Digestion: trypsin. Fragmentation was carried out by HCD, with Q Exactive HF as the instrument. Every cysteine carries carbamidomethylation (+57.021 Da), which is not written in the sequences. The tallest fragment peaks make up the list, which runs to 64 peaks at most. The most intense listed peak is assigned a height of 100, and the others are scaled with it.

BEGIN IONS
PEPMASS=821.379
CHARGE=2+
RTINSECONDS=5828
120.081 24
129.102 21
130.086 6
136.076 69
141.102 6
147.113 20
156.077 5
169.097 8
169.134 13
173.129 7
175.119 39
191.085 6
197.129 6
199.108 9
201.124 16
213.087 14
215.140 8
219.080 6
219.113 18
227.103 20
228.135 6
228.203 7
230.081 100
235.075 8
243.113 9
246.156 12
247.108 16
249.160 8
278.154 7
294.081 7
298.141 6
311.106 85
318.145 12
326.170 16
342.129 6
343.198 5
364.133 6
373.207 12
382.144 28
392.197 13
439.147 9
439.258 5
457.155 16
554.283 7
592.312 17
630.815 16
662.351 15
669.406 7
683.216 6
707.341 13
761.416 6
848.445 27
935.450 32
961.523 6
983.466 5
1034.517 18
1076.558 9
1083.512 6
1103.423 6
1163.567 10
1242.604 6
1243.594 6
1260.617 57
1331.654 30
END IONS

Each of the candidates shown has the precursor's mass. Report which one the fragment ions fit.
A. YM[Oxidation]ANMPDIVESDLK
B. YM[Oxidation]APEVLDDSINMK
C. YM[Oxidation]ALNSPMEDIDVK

YM[Oxidation]APEVLDDSINMK (B).

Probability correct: 0.99
Assigned peaks: 129.102 = y(1)-H2O | 130.086 = y(1)-NH3 | 136.076 = imm. Y | 141.102 = int AP-CO | 147.113 = y(1) | 169.097 = int AP | 173.129 = int SI-CO | 191.085 = int M[Oxidation]A-CO | 199.108 = int PE-CO | 201.124 = int SI | 219.080 = int M[Oxidation]A | 227.103 = int PE | 228.135 = int IN | 247.108 = b(2)-CH4SO | 278.154 = y(2) | 298.141 = int APE | 311.106 = b(2) | 318.145 = b(3)-CH4SO | 326.170 = int PEV | 364.133 = b(3)-H2O | 382.144 = b(3) | 392.197 = y(3) | 439.258 = int PEVL | 554.283 = int PEVLD | 592.312 = y(5) | 630.815 = y(11)²⁺ | 707.341 = y(6) | 935.450 = y(8) | 1034.517 = y(9) | 1163.567 = y(10) | 1242.604 = y(11)-H2O | 1243.594 = y(11)-NH3 | 1260.617 = y(11) | 1331.654 = y(12)